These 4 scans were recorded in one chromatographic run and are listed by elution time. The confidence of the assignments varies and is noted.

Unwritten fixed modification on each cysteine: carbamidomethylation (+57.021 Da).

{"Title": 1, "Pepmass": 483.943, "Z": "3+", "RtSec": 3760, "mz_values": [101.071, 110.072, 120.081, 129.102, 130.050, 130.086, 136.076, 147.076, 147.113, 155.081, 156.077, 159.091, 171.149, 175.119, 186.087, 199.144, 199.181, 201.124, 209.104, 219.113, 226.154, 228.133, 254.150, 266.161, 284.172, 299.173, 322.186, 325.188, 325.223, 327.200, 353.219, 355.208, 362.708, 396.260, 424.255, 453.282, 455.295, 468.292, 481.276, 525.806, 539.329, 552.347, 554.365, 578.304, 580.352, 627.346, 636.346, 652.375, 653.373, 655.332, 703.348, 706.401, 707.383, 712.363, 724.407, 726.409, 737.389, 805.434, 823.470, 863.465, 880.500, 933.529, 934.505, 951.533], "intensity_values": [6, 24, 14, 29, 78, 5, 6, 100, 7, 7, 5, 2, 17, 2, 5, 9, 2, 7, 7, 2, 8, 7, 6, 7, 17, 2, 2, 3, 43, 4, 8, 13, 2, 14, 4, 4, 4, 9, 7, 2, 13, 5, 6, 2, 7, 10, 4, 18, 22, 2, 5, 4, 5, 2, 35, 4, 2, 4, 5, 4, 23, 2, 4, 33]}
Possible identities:
1) (carb)-Q(deam)KVVAGVANALAHK	98%
Modifications: carbamylation on the N-terminus and deamidation on Q1; Backbone bonds with an ion: 11 of 13; Precursor neutral mass: 1448.807 Da
Fragment matches: 147.11 -> y1 | 284.17 -> y2 | 355.21 -> y3 | 468.29 -> y4 | 539.33 -> y5 | 653.37 -> y6 | 724.41 -> y7 | 362.71 -> y7^2 | 823.47 -> y8 | 880.50 -> y9 | 951.53 -> y10 | 525.81 -> y11^2 | 627.35 -> b6 | 726.41 -> b7 | 129.10 -> y1-H2O | 130.09 -> y1-NH3 | 266.16 -> y2-H2O | 636.35 -> y6-NH3 | 707.38 -> y7-NH3 | 863.47 -> y9-NH3 | 934.51 -> y10-NH3 | 481.28 -> b4-H2O | 228.13 -> int. VAG | 299.17 -> int. NAL | 322.19 -> int. LAH | 327.20 -> int. VVAG | 110.07 -> imm H

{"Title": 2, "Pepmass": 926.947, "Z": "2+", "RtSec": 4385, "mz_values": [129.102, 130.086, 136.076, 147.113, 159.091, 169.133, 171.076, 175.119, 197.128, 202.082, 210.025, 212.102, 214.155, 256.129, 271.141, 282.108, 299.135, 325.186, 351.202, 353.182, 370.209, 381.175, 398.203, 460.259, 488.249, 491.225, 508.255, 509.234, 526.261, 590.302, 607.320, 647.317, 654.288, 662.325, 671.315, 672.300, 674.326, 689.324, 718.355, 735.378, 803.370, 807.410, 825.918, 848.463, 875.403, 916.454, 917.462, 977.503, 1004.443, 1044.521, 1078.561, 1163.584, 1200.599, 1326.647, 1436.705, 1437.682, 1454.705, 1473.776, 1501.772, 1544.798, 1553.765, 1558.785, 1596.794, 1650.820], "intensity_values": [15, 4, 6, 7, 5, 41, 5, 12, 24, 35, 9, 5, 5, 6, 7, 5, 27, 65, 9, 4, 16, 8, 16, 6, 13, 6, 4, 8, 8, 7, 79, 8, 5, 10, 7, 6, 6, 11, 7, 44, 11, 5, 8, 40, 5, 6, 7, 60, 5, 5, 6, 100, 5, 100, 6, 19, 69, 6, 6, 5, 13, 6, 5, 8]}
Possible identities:
1) SNPVQYWEIQPSTFR as its M+1 isotope	90%
Modifications: none; Backbone bonds with an ion: 10 of 14; Species: Homo sapiens; Precursor neutral mass: 1851.879 Da (M+1 peak)
Fragment matches: 175.12 -> y1 | 607.32 -> y5 | 735.38 -> y6 | 848.46 -> y7 | 977.50 -> y8 | 1163.58 -> y9 | 1326.65 -> y10 | 1454.71 -> y11 | 1553.77 -> y12 | 1650.82 -> y13 | 825.92 -> y13^2 | 202.08 -> b2 | 299.14 -> b3 | 398.20 -> b4 | 526.26 -> b5 | 689.32 -> b6 | 875.40 -> b7 | 1004.44 -> b8 | 718.36 -> y6-NH3 | 1436.71 -> y11-H2O | 1437.68 -> y11-NH3 | 282.11 -> b3-NH3 | 381.18 -> b4-NH3 | 508.26 -> b5-H2O | 509.23 -> b5-NH3 | 671.32 -> b6-H2O | 672.30 -> b6-NH3 | 271.14 -> a3 | 370.21 -> a4 | 169.13 -> int. PV-CO | 197.13 -> int. PV | 212.10 -> int. NP | 325.19 -> int. PVQ | 488.25 -> int. PVQY | 674.33 -> int. PVQYW | 803.37 -> int. PVQYWE | 136.08 -> imm Y | 159.09 -> imm W

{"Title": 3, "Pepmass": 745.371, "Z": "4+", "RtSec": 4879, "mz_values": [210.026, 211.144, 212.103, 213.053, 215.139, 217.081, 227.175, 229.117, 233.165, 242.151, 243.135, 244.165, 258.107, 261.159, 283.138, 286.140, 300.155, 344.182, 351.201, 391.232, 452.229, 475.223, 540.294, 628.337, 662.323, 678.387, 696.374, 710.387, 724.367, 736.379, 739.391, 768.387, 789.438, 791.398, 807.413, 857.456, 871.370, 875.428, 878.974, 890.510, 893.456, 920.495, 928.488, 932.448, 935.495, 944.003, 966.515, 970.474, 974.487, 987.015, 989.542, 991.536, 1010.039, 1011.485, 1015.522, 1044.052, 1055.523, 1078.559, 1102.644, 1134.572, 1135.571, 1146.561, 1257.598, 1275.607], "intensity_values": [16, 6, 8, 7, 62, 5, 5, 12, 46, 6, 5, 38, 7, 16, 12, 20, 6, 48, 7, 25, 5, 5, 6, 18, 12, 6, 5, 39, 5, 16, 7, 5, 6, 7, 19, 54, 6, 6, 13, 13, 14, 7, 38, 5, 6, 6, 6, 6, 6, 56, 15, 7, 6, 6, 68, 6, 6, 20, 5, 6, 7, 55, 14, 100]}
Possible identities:
1) GYTVPVVN(deam)VEVSPFTIEMSAFGYVFPK	75%
2) GYTVPVVNVEVSPFTIEMSAFGYVFPK as its M+1 isotope	15%
Deamidation and a 13C precursor both add about 1 Da.
Species: Homo sapiens; Precursor neutral mass: 2977.455 Da
Fragment matches (best match): 244.17 -> y2 | 391.23 -> y3 | 710.39 -> y6 | 857.46 -> y7 | 928.49 -> y8 | 1015.52 -> y9 | 1146.56 -> y10 | 1275.61 -> y11 | 1257.60 -> y11-H2O | 215.14 -> int. TI | 229.12 -> int. VE | 243.14 -> int. IE | 344.18 -> int. TIE | 475.22 -> int. TIEM

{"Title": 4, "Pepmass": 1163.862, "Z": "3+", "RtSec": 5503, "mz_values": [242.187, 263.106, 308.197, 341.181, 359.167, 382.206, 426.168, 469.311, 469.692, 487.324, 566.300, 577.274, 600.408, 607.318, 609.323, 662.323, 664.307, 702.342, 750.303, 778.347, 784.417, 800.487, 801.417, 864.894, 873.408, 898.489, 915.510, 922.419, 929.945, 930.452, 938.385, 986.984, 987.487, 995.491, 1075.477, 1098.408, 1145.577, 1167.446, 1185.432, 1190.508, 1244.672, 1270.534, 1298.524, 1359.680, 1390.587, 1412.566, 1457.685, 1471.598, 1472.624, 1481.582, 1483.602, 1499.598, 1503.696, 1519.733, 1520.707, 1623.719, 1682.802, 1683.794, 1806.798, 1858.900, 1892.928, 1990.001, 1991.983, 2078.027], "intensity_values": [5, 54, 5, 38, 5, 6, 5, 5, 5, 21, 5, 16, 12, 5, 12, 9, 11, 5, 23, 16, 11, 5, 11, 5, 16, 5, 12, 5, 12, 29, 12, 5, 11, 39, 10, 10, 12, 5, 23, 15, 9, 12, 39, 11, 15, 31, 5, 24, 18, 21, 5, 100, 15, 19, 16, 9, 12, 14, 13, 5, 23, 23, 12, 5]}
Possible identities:
1) RSDFASNCCSINSPPLYCDSEIDAELKNIL as its M+1 isotope	90%
Modifications: only the fixed ones; Backbone bonds with an ion: 18 of 29; Precursor neutral mass: 3488.564 Da (M+1 peak)
Fragment matches: 487.32 -> y4 | 600.41 -> y5 | 800.49 -> y7 | 915.51 -> y8 | 1244.67 -> y11 | 1519.73 -> y13 | 1682.80 -> y14 | 1892.93 -> y16 | 1990.00 -> y17 | 995.49 -> y17^2 | 359.17 -> b3 | 577.27 -> b5 | 664.31 -> b6 | 778.35 -> b7 | 938.39 -> b8 | 469.69 -> b8^2 | 1098.41 -> b9 | 1185.43 -> b10 | 1298.52 -> b11 | 1412.57 -> b12 | 1499.60 -> b13 | 750.30 -> b13^2 | 1806.80 -> b16 | 469.31 -> y4-H2O | 898.49 -> y8-NH3 | 986.98 -> y17-NH3^2 | 1481.58 -> b13-H2O | 1270.53 -> a11 | 1471.60 -> a13 | 242.19 -> int. LK | 308.20 -> int. PPL | 987.49 -> y17-NH3^2+i | 1683.79 -> y14+i

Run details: The sample derives from Homo sapiens. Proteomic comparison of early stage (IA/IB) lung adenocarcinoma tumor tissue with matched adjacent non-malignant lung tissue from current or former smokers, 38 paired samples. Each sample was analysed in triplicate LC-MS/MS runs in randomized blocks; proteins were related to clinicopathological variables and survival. Experimental condition: material: lung tissue; clinical group: adjacent non-malignant lung tissue; method: nanoLC-MS/MS, Q Exactive Plus, data-dependent, label-free. Fragmentation type: HCD.